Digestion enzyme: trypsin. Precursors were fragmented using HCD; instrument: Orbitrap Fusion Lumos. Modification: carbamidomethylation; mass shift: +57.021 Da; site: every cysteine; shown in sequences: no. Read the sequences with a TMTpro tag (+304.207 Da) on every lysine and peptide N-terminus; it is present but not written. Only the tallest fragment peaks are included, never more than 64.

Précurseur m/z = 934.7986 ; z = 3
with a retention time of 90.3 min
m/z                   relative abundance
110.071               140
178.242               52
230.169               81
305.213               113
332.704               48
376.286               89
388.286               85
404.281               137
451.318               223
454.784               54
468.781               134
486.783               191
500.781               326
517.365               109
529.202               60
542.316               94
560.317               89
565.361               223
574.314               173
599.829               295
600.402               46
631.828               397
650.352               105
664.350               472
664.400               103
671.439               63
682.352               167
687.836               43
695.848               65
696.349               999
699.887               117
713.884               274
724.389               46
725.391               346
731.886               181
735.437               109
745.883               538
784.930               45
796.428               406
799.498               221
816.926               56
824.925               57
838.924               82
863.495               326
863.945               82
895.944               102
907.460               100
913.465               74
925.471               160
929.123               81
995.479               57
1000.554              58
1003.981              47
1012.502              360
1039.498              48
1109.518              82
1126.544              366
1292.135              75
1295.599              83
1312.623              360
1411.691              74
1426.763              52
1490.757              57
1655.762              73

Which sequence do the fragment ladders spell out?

Taking the precursor at m/z 934.7986 with its charge of 3+, we get a neutral mass of 2801.374 Da.

Stepping through the y ions from the C-terminus, beginning from water plus a proton (19.018):
y1 451.318: +432.300 = K(+304.21)
y2 565.361: +114.043 = N
y3 725.391: +160.030 = C(+57.02)
y4 796.428: +71.037 = A
y5 925.471: +129.043 = E
y6 1012.502: +87.031 = S
y7 1126.544: +114.042 = N
y8 1312.623: +186.079 = W
y9 1411.691: +99.068 = V
y11 1655.762: +244.071 = a gap, perhaps D + E, or M(+15.99) + P
Subtract the last y ion from the whole peptide (MH+): 1146.62 = a gap of unknown composition

Series: b; read from: N-terminus; start: a proton (1.007):
b1 404.281: +403.274 = V with the terminal +304.21
b2 517.365: +113.084 = L/I
b3 664.400: +147.035 = M(+15.99)
b4 735.437: +71.037 = A
b5 863.495: +128.058 = Q
b6 1000.554: +137.059 = H
b 1490.757: +490.203 = a gap of unknown composition

b 1000.554 plus y 1655.762 differs from the neutral mass plus two protons by 147.07 = F

That gives VLM(ox)AQHF(244.071 Da)VWNSEACNK; these steps do not settle the rest. I and L are not distinguished.

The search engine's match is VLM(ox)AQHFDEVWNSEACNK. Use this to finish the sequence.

Gap 244.071 -> DE (244.070)
Whole peptide: calculated 2801.376 Da, measured 2801.374.

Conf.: secure
Fragment matches:
110.071: immonium H
305.213: whole tag
376.286: a1+
404.281: b1+
451.318: y1+
500.781: b6++
517.365: b2+
529.202: HFDE internal
565.361: y2+
574.314: b7++
600.402: b3-CH4SO+
631.828: b8++
664.400: b3+
671.439: b4-CH4SO+
687.836: b9-NH3++
696.349: b9++
725.391: y3+
735.437: b4+
745.883: b10++
796.428: y4+
799.498: b5-CH4SO+
838.924: b11++
863.495: b5+
895.944: b12++
907.460: y5-H2O+
913.465: precursor-CH4SO+++
925.471: y5+
929.123: precursor-NH3+++
995.479: y6-NH3+
1000.554: b6+
1003.981: b14++
1012.502: y6+
1039.498: b15++
1109.518: y7-NH3+
1126.544: y7+
1295.599: y8-NH3+
1312.623: y8+
1411.691: y9+
1426.763: b10-CH4SO+
1490.757: b10+
1655.762: y11+